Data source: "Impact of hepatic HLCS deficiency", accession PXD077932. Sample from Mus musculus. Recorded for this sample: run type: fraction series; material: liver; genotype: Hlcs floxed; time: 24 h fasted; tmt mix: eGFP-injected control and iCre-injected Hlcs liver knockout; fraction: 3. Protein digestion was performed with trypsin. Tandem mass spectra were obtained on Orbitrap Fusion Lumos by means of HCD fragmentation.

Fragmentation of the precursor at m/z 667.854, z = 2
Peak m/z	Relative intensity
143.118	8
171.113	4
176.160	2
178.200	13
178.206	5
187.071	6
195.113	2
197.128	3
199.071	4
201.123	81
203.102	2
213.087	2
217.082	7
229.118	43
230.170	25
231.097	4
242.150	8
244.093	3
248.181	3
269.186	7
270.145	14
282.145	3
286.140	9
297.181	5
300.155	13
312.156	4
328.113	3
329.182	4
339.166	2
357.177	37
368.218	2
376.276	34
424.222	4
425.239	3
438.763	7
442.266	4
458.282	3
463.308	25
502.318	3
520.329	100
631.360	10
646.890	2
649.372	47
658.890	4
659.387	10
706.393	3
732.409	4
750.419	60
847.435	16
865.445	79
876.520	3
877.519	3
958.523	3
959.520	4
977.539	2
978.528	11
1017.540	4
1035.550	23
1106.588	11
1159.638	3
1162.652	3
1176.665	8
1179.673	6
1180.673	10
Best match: DIAGLDTEGSK[+229.1629]
Assignment confidence: 0.99
Modified residues: a TMT 6/10/11-plex tag on K11
Molecular formula: C53[13C]4H96N13[15N]O22
Theoretical neutral mass: 1333.6928 Da
Share of listed intensity explained: 82%
Bond coverage: 9 of 10
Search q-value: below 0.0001
Source protein: C-Jun-amino-terminal kinase-interacting protein 4 (Spag9, Q58A65)
Species: Mus musculus
Precursor neutral mass: 1333.693 Da
Order not shown by the fragments: D1-I2
Ion assignments:
* 143.12 = internal-GL-28
* 171.11 = internal-GL
* 187.07 = internal-EG
* 199.07 = internal-DT-18
* 201.12 = a2
* 203.10 = internal-TE-28
* 213.09 = internal-TE-18
* 217.08 = internal-DT
* 229.12 = b2
* 230.17 = tag ion
* 231.10 = internal-TE
* 242.15 = internal-IAG
* 282.15 = b3-18
* 286.14 = internal-GLD
* 300.16 = b3
* 329.18 = a4
* 339.17 = b4-18
* 357.18 = b4
* 376.28 = y1
* 424.22 = y6-18^2
* 463.31 = y2
* 502.32 = y3-18
* 520.33 = y3
* 631.36 = y4-18
* 649.37 = y4
* 732.41 = y5-18
* 750.42 = y5
* 847.44 = y6-18
* 865.45 = y6
* 978.53 = y7
* 1017.54 = y8-18
* 1035.55 = y8
* 1106.59 = y9